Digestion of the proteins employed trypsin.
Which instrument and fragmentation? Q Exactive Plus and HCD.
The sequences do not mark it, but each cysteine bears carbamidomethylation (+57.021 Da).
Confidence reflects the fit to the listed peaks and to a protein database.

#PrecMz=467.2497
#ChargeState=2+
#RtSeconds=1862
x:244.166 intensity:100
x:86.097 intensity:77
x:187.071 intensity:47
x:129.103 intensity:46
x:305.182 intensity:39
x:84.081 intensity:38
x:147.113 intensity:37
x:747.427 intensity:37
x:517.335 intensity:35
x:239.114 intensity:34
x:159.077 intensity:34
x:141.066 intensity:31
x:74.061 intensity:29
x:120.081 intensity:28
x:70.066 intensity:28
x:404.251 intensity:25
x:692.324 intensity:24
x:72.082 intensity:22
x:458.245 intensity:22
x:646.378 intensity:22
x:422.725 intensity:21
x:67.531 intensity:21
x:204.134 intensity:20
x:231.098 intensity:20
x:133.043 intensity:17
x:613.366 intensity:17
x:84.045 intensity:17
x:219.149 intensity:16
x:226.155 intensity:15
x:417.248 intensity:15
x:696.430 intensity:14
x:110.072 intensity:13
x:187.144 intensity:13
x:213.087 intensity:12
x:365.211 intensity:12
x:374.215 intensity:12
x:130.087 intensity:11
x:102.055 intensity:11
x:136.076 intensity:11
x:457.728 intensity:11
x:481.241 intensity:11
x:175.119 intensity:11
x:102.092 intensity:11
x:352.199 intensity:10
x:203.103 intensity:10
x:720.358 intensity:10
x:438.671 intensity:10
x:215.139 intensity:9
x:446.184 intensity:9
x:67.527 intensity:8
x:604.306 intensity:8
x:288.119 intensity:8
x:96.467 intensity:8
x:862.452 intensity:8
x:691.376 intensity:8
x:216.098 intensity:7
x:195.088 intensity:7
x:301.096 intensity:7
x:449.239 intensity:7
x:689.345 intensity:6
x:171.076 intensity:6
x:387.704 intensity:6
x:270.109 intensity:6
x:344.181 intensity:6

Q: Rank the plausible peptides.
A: ADTEIVTGK
Certainty: very high, 99%

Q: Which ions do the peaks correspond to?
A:
  72.082 immonium V
  74.061 immonium T
  84.045 immonium E-H2O
  84.081 immonium K-NH3
  86.097 immonium L/I
  102.055 immonium E
  129.103 y1-H2O
  130.087 y1-NH3
  147.113 y1
  159.077 a2
  187.071 b2
  204.134 y2
  270.109 b3-H2O
  288.119 b3
  305.182 y3
  344.181 internal TEI
  365.211 y7-H2O²⁺
  374.215 y7²⁺
  404.251 y4
  422.725 y8-H2O²⁺
  458.245 p-H2O²⁺
  517.335 y5
  646.378 y6
  747.427 y7
  862.452 y8
Apparently also in the isolation window: THIEPIPK (2+), giving b2 239.114, y2 244.166, b3 352.199, b4 481.241, b6 691.376, y6 696.430